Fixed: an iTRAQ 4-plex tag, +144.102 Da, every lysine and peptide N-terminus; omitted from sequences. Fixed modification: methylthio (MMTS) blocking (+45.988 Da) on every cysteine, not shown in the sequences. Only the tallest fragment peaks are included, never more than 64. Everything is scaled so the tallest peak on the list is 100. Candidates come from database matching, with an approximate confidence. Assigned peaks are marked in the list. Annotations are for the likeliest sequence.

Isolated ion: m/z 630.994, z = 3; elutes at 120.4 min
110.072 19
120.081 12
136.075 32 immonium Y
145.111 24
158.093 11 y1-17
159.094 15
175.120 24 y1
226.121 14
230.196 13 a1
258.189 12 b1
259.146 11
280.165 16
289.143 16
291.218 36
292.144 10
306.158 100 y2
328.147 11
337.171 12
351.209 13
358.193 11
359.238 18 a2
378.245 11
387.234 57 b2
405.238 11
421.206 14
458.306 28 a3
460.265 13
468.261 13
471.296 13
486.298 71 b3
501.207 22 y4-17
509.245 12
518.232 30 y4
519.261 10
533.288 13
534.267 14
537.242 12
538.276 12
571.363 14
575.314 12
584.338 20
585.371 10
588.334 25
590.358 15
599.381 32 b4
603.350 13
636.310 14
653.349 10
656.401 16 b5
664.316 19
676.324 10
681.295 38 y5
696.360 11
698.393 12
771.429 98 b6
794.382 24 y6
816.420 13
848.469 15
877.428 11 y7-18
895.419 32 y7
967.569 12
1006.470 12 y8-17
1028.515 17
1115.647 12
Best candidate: LEVIGDPQTLYPDMR, probability 0.99
Modified residues: only the fixed ones; Calculated monoisotopic mass: 1889.9679 Da; Intensity explained: 52%; Bonds covered: 12 of 14; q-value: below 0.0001; Source protein: Thiazole synthase (thiG, B5ENK9); Position in protein: 102-116; Protein's organism: Acidithiobacillus ferrooxidans; Observed mass: 1889.960 Da; Order not fixed by the main ion series: P7-Q8, P12-D13

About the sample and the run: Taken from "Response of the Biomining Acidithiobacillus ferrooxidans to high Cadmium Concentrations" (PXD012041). Taxonomy: Acidithiobacillus ferrooxidans ATCC 53993. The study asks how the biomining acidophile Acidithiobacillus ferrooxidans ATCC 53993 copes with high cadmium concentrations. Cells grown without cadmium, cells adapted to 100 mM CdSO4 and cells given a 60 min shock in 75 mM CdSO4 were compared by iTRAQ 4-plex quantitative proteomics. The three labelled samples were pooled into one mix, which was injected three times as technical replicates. Recorded for this sample: strain: ATCC 53993; material: cells; itraq mix: control (114), adapted to 100 mM CdSO4 (115), 60 min shock in 75 mM CdSO4 (116). The peptides result from digestion with trypsin. Source instrument: TripleTOF 5600.